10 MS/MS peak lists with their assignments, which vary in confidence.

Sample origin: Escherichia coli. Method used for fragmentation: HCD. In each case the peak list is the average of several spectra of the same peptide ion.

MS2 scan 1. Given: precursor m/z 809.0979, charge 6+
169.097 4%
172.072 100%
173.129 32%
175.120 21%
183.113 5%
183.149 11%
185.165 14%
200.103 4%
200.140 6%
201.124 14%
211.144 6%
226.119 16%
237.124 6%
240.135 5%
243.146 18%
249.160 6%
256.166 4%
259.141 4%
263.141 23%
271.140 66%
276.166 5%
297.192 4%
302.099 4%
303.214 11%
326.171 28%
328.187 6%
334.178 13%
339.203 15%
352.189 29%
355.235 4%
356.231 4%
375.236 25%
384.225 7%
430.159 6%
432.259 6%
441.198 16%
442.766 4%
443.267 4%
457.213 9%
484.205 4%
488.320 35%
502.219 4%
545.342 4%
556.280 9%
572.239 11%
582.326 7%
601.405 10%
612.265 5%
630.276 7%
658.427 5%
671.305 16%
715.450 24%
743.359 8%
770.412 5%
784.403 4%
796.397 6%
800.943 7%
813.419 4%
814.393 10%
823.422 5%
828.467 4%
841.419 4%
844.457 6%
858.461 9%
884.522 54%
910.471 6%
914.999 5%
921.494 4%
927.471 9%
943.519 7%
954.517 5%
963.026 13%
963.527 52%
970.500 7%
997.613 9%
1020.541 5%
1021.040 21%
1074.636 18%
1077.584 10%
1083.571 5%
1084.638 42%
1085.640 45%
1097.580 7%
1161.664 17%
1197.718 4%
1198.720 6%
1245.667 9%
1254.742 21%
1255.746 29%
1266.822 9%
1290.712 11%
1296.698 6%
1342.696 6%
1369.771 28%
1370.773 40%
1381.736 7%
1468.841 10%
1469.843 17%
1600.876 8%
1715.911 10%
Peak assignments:
173.129: a2+
175.120: y1+
183.113: b2-H2O+
201.124: b2+
256.166: internal-ALA
259.141: y2-NH3+
276.166: y2+
297.192: internal-PAK
302.099: internal-DDA
355.235: internal-ALAV
375.236: y3+
384.225: internal-AQIA
430.159: internal-DDAQ
484.205: b5-H2O+
488.320: y4+
502.219: b5+
582.326: internal-PAKDGI
601.405: y5+
612.265: b6-H2O+
630.276: b6+
715.450: y6+
743.359: b7+
796.397: b8-H2O+
814.393: b8+
823.422: y14-NH3++
927.471: b9+
1074.636: y9+
1097.580: b11+
1161.664: y10+
1245.667: y22++
1290.712: y11+
Possible sequences:
1. SLDDAQIALAVINTTYASQIGLTPAKDGIFVEDKESPYVNLIVTR (fairly confident, 90%)
Bonds covered: 17 of 44

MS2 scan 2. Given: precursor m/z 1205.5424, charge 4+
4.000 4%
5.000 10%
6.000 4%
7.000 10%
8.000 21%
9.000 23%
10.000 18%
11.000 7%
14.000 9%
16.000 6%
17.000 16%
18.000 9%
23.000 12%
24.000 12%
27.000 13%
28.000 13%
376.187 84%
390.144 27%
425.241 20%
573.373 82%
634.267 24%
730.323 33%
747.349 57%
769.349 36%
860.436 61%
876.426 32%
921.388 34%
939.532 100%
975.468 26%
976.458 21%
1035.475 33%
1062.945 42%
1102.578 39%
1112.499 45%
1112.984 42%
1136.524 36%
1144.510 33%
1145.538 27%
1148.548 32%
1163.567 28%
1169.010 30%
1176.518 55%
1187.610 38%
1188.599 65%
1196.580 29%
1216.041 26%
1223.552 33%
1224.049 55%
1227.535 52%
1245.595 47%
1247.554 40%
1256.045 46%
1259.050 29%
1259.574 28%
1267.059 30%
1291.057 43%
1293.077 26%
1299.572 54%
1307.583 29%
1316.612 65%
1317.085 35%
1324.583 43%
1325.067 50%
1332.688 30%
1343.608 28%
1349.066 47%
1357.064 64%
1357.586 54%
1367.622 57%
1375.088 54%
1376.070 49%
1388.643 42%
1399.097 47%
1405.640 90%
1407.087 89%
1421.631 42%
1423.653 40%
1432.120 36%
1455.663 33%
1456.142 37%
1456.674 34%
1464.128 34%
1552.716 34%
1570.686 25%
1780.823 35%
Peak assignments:
376.187: internal-FID
390.144: b4+
634.267: b6+
730.323: b7-NH3+
747.349: b7+
769.349: y7+
860.436: b8+
975.468: b9+
976.458: b9+ isotope
1062.945: y19++
1112.499: y20++
1112.984: y20++ isotope
1144.510: y22-CH4SO++
1176.518: y22++
1375.088: y27-CH4SO++
1405.640: b13+
1407.087: y27++
1552.716: b14+
1780.823: b16+
Possible sequences:
1. SGMNPFLLDSEDVFIDLLTDSGTGAVTQSM[Oxidation]QAAM[Oxidation]M[Oxidation]RGDEAYSGSR (fairly confident, 90%)
Bonds covered: 13 of 44

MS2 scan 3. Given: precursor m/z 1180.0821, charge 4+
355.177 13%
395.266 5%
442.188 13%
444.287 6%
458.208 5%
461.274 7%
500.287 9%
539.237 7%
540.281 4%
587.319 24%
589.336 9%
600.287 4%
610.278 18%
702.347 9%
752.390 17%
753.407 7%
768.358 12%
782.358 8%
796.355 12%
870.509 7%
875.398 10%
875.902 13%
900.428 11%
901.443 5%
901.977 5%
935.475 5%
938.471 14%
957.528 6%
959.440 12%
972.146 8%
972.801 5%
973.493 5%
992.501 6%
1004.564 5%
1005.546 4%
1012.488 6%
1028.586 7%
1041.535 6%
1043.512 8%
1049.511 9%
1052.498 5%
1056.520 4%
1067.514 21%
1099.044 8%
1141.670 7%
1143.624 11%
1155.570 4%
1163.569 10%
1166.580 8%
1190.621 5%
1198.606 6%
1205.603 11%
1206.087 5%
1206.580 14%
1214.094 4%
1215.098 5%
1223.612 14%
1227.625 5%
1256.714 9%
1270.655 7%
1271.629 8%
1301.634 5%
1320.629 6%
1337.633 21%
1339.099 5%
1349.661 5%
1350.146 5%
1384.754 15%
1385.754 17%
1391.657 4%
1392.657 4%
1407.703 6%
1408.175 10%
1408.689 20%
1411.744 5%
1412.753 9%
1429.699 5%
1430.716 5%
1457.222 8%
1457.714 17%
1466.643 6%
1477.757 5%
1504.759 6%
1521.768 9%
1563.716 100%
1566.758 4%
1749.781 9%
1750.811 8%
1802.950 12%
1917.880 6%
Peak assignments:
395.266: internal-PAIL
458.208: internal-PTC[Carbamidomethyl]V
461.274: y4+
540.281: b5-NH3+
589.336: y5+
752.390: y6+
901.443: b25+++
901.977: y16++
935.475: b18++
938.471: y7+
1041.535: b11+
1049.511: y8-H2O+
1067.514: y8+
1155.570: b22-H2O++
1166.580: y9+
1205.603: y10-H2O+
1206.087: b23-H2O++
1206.580: y10-NH3+
1215.098: b23++
1223.612: y10+
1227.625: b12+
1271.629: b24++
1320.629: y11-NH3+
1337.633: y11+
1384.754: a14+
1385.754: a14+ isotope
1391.657: y12-NH3+
1392.657: y12-NH3+ isotope
1408.689: y12+
1412.753: b14+
1457.714: b40+++
1504.759: y13-NH3+
1521.768: y13+
1802.950: y16+
Possible sequences:
1. SKPPFPATSGAWGKPTC[Carbamidomethyl]VN[Deamidated]N[Deamidated]VETLC[Carbamidomethyl]NVPAILANGVEWYQNISK (tentative, 40%)
2. SKPPFPATSGAWGKPTC[Carbamidomethyl]VNN[Deamidated]VETLC[Carbamidomethyl]N[Deamidated]VPAILANGVEWYQNISK (doubtful, 30%)
3. SKPPFPATSGAWGKPTC[Carbamidomethyl]VN[Deamidated]NVETLC[Carbamidomethyl]N[Deamidated]VPAILANGVEWYQNISK (doubtful, 10%)
4. SKPPFPATSGAWGKPTC[Carbamidomethyl]VNNVETLC[Carbamidomethyl]N[Deamidated]VPAILAN[Deamidated]GVEWYQNISK (doubtful, 5%)

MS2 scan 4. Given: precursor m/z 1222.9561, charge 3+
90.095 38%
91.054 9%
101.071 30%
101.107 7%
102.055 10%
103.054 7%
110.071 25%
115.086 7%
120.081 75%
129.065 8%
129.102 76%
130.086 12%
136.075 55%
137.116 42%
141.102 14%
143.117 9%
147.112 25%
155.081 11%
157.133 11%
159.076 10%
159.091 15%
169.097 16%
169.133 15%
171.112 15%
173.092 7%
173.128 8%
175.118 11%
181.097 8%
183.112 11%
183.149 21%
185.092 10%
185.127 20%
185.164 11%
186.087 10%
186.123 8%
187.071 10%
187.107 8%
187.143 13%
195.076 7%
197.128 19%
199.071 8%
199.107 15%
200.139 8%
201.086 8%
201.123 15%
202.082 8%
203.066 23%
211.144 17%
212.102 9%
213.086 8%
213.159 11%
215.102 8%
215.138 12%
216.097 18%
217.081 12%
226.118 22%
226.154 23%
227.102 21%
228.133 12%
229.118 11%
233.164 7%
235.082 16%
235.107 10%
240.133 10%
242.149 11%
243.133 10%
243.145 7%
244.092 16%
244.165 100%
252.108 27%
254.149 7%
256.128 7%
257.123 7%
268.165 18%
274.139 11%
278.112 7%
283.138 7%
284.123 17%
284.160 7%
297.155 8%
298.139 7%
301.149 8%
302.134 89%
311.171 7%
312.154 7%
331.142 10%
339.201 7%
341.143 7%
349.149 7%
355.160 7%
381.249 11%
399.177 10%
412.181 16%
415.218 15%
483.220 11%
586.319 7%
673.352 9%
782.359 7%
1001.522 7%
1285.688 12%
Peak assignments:
101.071: Q immonium
101.107: K immonium
102.055: E immonium
120.081: F immonium
129.102: y1-H2O+
130.086: y1-NH3+
136.075: Y immonium
147.112: y1+
203.066: b2+
226.154: y2-H2O+
244.165: y2+
257.123: internal-GQA
274.139: a3+
284.123: b3-H2O+
302.134: b3+
412.181: internal-PEGQ
415.218: b4+
483.220: internal-PEGQA
586.319: y5+
673.352: y6+
1001.522: y9+
Possible sequences:
1. SDVLFN[Deamidated]FN[Deamidated]KATLKPEGQAALDQLYSQLSNLDPK (fairly confident, 90%)
Bonds covered: 8 of 32

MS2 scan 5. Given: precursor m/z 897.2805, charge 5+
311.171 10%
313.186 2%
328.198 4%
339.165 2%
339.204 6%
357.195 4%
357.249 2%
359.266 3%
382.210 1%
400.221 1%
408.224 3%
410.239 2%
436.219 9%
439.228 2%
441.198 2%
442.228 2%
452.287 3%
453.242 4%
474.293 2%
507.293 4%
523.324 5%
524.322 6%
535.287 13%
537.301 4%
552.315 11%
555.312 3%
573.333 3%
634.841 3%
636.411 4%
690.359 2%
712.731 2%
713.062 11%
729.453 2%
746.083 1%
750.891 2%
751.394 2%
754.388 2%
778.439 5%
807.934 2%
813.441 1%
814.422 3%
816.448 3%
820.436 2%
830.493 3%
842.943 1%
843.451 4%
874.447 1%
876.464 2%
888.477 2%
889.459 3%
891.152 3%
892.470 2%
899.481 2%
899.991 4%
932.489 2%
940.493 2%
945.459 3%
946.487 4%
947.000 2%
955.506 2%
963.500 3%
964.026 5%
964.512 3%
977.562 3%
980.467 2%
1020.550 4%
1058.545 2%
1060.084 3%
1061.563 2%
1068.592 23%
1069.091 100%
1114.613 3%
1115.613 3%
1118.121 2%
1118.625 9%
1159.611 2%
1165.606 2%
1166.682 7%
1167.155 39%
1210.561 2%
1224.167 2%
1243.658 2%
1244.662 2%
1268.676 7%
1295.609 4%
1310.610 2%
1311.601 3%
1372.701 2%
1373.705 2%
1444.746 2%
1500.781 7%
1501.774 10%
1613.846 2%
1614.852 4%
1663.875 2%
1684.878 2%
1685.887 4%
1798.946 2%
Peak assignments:
442.228: b5-H2O+
537.301: y5-H2O+
555.312: y5+
573.333: b6+
634.841: y12++
690.359: y13-NH3++
754.388: y14-NH3++
814.422: y8+
876.464: y16++
940.493: y17++
945.459: y9+
1058.545: y10+
1060.084: b21++
1061.563: y19++
1068.592: b11+
1224.167: y22-H2O++
1268.676: y12+
Possible sequences:
1. SLASTLPVTTPILLIHN[Deamidated]GMGTIEELQNIQQPLLMGTTTHAAR (fairly confident, 90%)
Bonds covered: 11 of 41

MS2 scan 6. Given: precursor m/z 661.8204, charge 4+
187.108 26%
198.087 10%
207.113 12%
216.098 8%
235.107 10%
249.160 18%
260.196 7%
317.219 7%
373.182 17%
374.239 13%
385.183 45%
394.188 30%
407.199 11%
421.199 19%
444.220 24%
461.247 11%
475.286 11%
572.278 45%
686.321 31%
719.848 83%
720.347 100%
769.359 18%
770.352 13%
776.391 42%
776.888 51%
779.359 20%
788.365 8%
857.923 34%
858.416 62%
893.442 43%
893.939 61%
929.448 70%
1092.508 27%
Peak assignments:
198.087: internal-NT-H2O
207.113: internal-AY-CO
216.098: internal-NT
235.107: internal-AY
260.196: y2+
317.219: y3+
373.182: b3+
374.239: y4+
385.183: b7-H2O++
394.188: b7++
421.199: b8-NH3++
444.220: b4+
475.286: y5+
572.278: b5+
686.321: b6+
720.347: y14++
769.359: b7-H2O+
770.352: b7-NH3+
776.888: y15++
858.416: b8+
893.939: y17++
929.448: b9+
1092.508: b10+
Possible sequences:
1. RTDAQNTAAYIGN[Deamidated]GDRAETYTGGLK (confident, 99%)
Bonds covered: 13 of 24

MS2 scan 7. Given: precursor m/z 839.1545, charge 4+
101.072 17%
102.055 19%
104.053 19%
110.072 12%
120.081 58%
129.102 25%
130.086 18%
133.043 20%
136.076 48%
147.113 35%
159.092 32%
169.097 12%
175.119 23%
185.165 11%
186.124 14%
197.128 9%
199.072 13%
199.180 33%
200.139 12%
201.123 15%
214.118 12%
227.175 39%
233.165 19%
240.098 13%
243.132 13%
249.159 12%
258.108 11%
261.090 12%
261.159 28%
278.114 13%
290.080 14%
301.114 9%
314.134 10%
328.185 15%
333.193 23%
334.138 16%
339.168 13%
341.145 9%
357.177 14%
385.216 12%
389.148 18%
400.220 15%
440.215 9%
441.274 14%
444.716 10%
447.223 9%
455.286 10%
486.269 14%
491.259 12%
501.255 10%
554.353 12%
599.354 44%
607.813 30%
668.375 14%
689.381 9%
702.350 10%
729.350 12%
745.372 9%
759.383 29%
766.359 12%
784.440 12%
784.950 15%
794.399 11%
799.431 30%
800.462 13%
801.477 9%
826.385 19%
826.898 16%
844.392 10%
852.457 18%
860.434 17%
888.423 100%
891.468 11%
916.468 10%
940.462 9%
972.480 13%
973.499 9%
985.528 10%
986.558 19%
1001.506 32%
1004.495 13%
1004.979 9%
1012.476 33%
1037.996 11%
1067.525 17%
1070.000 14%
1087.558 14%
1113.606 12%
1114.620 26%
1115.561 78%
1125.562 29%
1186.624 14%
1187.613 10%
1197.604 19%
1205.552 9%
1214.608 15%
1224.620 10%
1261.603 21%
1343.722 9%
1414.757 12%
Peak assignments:
101.072: Q immonium
102.055: E immonium
104.053: M immonium
110.072: H immonium
129.102: y1-H2O+
130.086: y1-NH3+
133.043: C(cam) immonium
136.076: Y immonium
147.113: y1+
159.092: W immonium
186.124: internal-NV-CO
214.118: internal-NV
240.098: internal-EQ-H2O
243.132: internal-EL
258.108: internal-EQ
261.090: internal-ME
290.080: internal-C[Carbamidomethyl]E
333.193: y2+
339.168: internal-ELN-H2O
357.177: internal-ELN
385.216: b3+
389.148: internal-MEQ
440.215: y7++
444.716: b7++
486.269: b4+
491.259: y4+
501.255: b8++
599.354: b5+
607.813: b10++
702.350: y6-CH4SO+
729.350: b12-NH3++
745.372: y13++
759.383: b6+
766.359: y6+
826.898: y14++
860.434: a7+
888.423: b7+
940.462: y16++
1001.506: b8+
1004.979: y17++
1037.996: b17-H2O++
1067.525: y9+
1087.558: a9+
1115.561: b9+
1186.624: a10+
1187.613: a10+ isotope
1197.604: b10-NH3+
1214.608: b10+
1261.603: y11+
Possible sequences:
1. RLDTLC[Carbamidomethyl]ELNVMEQVYN[Deamidated]LGHSTIM[Oxidation]QSAWK (confident, 99%)
Bonds covered: 19 of 27

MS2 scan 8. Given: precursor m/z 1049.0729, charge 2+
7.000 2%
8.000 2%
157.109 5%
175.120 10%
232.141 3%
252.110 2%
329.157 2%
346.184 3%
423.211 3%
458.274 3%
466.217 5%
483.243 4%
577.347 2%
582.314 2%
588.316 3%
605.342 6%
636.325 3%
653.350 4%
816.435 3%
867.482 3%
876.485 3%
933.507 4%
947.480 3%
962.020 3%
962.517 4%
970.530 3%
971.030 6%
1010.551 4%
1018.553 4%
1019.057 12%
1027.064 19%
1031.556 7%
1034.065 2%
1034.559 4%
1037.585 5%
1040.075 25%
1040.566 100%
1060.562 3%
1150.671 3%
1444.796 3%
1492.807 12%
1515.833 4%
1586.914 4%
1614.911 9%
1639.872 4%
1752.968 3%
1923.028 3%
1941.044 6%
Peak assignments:
157.109: y1-H2O+
175.120: y1+
232.141: y2+
252.110: internal-HN
329.157: y3-NH3+
346.184: y3+
458.274: b4+
466.217: y4-NH3+
483.243: y4+
577.347: a5+
582.314: y5+
588.316: b5-NH3+
605.342: b5+
636.325: y6-NH3+
653.350: y6+
816.435: b7+
867.482: y8+
876.485: b16++
933.507: b17++
947.480: b8+
962.020: b18++
962.517: b18++ isotope
971.030: y18++
1037.585: y10+
1040.075: parent-H2O++
1040.566: parent-NH3++
1060.562: b9+
1150.671: y11+
1444.796: b13+
1492.807: y14+
1515.833: b14+
1586.914: a15+
1614.911: b15+
1639.872: y15+
1752.968: y16+
1923.028: b18+
1941.044: y18+
Possible sequences:
1. RSTIFPNMIGLTIAVHNGR (confident, 99%)
Bonds covered: 14 of 18

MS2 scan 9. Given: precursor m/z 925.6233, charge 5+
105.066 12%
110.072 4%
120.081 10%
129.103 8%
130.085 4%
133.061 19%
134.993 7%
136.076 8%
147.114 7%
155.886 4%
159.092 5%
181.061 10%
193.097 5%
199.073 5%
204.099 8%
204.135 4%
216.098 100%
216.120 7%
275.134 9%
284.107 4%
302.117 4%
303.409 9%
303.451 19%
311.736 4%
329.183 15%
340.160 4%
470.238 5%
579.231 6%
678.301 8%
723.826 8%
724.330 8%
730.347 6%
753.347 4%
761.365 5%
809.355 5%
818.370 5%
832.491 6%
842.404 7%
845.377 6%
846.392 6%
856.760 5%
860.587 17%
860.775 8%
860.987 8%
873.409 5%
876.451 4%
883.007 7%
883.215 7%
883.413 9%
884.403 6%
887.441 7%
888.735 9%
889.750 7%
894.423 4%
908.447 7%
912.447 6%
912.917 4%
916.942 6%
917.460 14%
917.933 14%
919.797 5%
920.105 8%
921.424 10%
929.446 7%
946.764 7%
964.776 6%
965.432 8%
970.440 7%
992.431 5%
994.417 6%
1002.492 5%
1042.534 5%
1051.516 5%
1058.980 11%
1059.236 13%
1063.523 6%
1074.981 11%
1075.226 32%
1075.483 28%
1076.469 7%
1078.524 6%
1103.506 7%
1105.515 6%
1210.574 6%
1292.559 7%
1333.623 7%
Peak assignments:
110.072: H immonium
120.081: F immonium
129.103: y1-H2O+
130.085: y1-NH3+
147.114: y1+
199.073: b2-NH3+
204.135: y2+
216.098: b2+
329.183: b3+
340.160: internal-THT
470.238: y4+
730.347: y6+
842.404: b8+
845.377: y7+
873.409: y15-NH3++
992.431: y8+
1063.523: y9+
1292.559: y11+
Possible sequences:
1. SQLPGMVEDAM[Oxidation]KGDIDLEPFVTHTM[Oxidation]SLDEINDAFDLM[Oxidation]HEGK (tentative, 40%)
2. SQLPGM[Oxidation]VEDAM[Oxidation]KGDIDLEPFVTHTMSLDEINDAFDLM[Oxidation]HEGK (tentative, 40%)
3. SQLPGM[Oxidation]VEDAMKGDIDLEPFVTHTM[Oxidation]SLDEINDAFDLM[Oxidation]HEGK (doubtful, 10%)

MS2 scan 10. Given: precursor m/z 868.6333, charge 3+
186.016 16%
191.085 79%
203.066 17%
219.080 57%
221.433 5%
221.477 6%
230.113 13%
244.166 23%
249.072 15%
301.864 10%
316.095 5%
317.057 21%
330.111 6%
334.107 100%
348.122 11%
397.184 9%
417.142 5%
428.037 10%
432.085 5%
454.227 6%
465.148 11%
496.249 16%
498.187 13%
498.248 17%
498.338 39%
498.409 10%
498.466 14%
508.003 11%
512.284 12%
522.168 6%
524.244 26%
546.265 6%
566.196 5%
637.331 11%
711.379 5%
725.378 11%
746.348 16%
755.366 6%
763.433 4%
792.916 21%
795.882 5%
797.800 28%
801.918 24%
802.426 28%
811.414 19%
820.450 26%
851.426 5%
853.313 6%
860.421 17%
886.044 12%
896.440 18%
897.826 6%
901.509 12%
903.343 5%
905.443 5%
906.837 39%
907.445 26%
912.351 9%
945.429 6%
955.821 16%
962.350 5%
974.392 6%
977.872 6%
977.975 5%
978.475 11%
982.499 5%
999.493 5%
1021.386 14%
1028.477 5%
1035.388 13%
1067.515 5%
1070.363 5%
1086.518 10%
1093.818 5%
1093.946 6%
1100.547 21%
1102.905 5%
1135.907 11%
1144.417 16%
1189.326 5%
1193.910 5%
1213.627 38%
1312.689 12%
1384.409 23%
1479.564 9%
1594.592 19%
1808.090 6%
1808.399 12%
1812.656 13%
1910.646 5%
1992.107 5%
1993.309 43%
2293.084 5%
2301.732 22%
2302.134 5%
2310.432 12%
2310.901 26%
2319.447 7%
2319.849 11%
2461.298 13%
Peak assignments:
186.016: y1+
191.085: a2+
219.080: b2+
316.095: b3-H2O+
317.057: y2+
330.111: internal-DMT-H2O
334.107: b3+
348.122: internal-DMT
432.085: y3+
465.148: b4+
522.168: y5-H3PO4+
566.196: b5+
906.837: y17-H3PO4++
955.821: y17++
1021.386: b19++
1070.363: y19++
1135.907: y20++
1144.417: b21++
1812.656: y17-H3PO4+
1910.646: y17+
Possible sequences:
1. SMDMTQPEGEHSAHEGMEGMDMS[Phospho] (fairly confident, 90%)
Bonds covered: 9 of 22